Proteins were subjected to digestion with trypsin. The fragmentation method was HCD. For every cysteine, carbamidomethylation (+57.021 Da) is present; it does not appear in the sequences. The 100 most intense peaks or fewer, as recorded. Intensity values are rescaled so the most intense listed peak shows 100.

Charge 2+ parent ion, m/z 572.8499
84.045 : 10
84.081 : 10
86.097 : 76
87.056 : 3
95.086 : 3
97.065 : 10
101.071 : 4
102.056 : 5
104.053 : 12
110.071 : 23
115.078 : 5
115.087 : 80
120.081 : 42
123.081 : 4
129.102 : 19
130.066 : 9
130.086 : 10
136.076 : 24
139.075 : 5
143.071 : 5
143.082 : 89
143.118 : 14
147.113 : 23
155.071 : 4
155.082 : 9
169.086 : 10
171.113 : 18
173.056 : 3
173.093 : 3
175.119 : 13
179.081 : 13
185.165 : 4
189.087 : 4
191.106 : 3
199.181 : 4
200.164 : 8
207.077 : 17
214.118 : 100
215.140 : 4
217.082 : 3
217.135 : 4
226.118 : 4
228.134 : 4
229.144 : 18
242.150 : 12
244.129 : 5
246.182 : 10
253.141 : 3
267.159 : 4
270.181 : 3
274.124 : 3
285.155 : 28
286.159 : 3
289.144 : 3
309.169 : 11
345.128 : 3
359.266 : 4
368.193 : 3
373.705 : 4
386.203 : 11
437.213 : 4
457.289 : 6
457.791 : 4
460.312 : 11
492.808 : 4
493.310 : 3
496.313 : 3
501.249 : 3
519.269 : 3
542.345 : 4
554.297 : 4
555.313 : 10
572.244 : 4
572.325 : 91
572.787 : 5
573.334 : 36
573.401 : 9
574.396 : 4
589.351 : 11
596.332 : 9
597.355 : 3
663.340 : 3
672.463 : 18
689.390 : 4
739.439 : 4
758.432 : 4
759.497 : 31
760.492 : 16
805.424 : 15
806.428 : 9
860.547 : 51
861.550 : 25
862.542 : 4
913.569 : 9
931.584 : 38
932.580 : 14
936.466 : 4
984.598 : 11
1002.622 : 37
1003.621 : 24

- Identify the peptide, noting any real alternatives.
  [Carbamyl]-VAATSVITIVK, very strong

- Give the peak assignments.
  * 84.081 = imm. K-NH3
* 86.097 = imm. L/I
* 115.087 = a1
* 129.102 = y1-H2O
* 130.086 = y1-NH3
* 143.082 = b1
* 147.113 = y1
* 155.082 = AT-H2O internal
* 173.093 = AT internal
* 189.087 = TS internal
* 214.118 = b2
* 215.140 = IT internal
* 226.118 = AAT-H2O internal
* 244.129 = AAT internal
* 246.182 = y2
* 285.155 = b3
* 286.159 = b3 isotope
* 359.266 = y3
* 368.193 = b4-H2O
* 386.203 = b4
* 457.289 = y9-H2O++
* 457.791 = y9-H2O++ isotope
* 460.312 = y4
* 492.808 = y10-H2O++
* 493.310 = y10-H2O++ isotope
* 554.297 = b6-H2O
* 672.463 = y6
* 759.497 = y7
* 860.547 = y8
* 861.550 = y8 isotope
* 913.569 = y9-H2O
* 931.584 = y9
* 932.580 = y9 isotope
* 1002.622 = y10
* 1003.621 = y10 isotope